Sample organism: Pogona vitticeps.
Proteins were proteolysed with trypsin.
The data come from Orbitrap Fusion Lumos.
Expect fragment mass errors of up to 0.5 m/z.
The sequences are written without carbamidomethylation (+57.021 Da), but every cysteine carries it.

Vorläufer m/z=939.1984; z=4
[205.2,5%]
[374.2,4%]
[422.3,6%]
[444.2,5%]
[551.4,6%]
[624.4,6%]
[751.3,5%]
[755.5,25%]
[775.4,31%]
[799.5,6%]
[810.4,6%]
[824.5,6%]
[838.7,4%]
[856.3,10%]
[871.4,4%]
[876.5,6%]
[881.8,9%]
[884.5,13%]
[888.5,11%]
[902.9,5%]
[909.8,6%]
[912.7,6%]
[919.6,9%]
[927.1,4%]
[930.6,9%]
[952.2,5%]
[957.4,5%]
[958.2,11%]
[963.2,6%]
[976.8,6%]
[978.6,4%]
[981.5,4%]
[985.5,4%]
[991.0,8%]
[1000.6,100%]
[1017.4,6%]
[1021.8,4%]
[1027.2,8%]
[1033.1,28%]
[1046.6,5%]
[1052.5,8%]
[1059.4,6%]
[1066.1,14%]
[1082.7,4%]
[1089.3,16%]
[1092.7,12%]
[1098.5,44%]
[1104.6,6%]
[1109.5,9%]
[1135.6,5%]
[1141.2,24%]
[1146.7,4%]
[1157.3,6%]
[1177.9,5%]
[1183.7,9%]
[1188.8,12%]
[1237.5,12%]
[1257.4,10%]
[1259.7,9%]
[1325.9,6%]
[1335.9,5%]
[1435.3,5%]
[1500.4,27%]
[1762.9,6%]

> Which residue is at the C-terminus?
That is valine (V).

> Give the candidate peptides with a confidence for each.
1) LMELHGEGGGAGKPSGDETGAKVERADGYEPPVQESV - confident

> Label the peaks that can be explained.
205.2: y2
374.2: b3
444.2: y4-H2O
624.4: b5
755.5: y7
810.4: b7
884.5: y8
912.7: b19^2+
981.5: b10
1000.6: b30^3+
1033.1: b31^3+
1052.5: b11
1098.5: b33^3+
1104.6: y10
1109.5: b12
1141.2: b34^3+
1237.5: b13
1325.9: b27^2+
1435.3: y29-H2O^2+
1500.4: b30^2+